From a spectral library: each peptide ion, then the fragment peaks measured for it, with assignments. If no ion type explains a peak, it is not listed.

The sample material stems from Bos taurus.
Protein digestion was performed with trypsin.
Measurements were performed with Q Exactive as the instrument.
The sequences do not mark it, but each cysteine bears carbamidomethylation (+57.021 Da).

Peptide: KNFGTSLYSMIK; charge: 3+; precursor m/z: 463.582
104.054 9 M immonium
120.082 100 F immonium
129.103 13 y(1)-H2O
130.087 6 y(1)-NH3
136.076 39 Y immonium
147.113 16 y(1)
260.198 11 y(2)
391.239 8 y(3)
478.271 25 y(4)
530.275 7 b(5)-H2O
617.306 12 b(6)-H2O
635.317 11 b(6)
641.335 39 y(5)
Est. probability: 0.99